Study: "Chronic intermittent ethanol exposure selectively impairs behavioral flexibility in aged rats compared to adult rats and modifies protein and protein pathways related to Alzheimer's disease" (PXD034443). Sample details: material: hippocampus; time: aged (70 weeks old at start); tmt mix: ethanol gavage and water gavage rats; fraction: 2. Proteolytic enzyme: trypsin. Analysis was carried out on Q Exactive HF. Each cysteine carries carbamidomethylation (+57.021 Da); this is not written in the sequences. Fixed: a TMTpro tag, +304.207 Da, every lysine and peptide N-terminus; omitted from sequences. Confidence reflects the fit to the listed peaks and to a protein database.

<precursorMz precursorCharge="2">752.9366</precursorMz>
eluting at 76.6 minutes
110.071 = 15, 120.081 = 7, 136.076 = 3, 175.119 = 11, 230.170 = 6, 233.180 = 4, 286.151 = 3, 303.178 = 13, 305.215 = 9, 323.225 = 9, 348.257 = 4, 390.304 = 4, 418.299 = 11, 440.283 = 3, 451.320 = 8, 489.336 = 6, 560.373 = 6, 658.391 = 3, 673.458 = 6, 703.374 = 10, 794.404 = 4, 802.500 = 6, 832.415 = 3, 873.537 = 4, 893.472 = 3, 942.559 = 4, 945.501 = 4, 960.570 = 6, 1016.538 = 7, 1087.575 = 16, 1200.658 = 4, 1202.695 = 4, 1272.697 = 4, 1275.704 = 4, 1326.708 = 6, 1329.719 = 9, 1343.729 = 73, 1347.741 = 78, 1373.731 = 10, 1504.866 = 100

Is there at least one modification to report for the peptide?
No, nothing to report.

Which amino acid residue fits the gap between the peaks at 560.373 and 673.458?
The peaks are 113.085 apart, matching leucine or isoleucine (L/I) with residue mass 113.084.

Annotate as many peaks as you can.
175.119 is y1, 303.178 is y2, 703.374 is y6, 832.415 is y7, 945.501 is y8, 1016.538 is y9, 1087.575 is y10, 418.299 is b1, 489.336 is b2, 560.373 is b3, 673.458 is b4, 802.500 is b5, 873.537 is b6, 960.570 is b7, 1202.695 is b9, 286.151 is y2-17, 942.559 is b7-18, 390.304 is a1, 1504.866 is p, 305.215 is intact tag

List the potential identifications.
{"LAALEASIEQR": "99%"}

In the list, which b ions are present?
b1, b2, b3, b4, b5, b6, b7 and b9.

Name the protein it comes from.
Serine/threonine-protein kinase SMG1 (Smg1, A0A8I6GK52), residues 3247 to 3257.

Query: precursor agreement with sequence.
Calc. m/z 752.9364, error +0.3 ppm.

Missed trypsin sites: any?
None were missed.